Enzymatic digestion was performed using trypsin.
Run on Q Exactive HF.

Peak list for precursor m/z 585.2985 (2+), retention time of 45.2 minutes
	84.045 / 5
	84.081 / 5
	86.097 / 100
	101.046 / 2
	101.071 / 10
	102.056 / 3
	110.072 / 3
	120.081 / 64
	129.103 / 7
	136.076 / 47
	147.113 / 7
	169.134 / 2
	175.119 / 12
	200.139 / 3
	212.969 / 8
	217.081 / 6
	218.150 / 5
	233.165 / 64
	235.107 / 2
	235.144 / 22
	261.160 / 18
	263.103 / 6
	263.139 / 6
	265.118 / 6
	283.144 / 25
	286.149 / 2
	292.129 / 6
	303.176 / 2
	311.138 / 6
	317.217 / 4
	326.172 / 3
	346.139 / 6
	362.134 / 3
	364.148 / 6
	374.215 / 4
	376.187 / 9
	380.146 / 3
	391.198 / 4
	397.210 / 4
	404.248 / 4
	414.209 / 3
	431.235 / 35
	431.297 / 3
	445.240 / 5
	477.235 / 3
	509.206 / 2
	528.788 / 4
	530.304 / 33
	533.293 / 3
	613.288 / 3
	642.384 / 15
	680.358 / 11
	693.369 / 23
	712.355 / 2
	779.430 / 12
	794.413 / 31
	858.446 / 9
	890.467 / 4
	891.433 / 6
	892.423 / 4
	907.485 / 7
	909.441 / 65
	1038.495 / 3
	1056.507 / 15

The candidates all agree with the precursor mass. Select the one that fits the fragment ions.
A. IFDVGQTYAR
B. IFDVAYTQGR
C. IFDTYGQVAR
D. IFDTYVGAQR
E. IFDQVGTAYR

D, peptide IFDTYVGAQR. How many b and y ions match? 6 for A, 6 for B, 9 for C, 12 for D and 6 for E.

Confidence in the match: high, 99%
What each peak is:
immonium L/I: 86.10
y8: 909.44
a2: 233.17
immonium F: 120.08
immonium Y: 136.08
y4: 431.24
y5: 530.30
y7: 794.41
y6: 693.37
int. YV-CO: 235.14
b2: 261.16
y9: 1056.51
y1: 175.12
immonium Q: 101.07
b3: 376.19
int. DT: 217.08
int. YV: 263.14
int. FDT: 364.15
y8-H2O: 891.43
int. FDT-H2O: 346.14
int. FD: 263.10
int. TY: 265.12
immonium Q-NH3: 84.05
int. YVGA: 391.20
y8-NH3: 892.42
y3: 374.22
int. DTY-H2O: 362.13
int. DTY: 380.15
b4: 477.24
y4-NH3: 414.21
y9-H2O: 1038.50
y2: 303.18
int. FD-CO: 235.11
y2-NH3: 286.15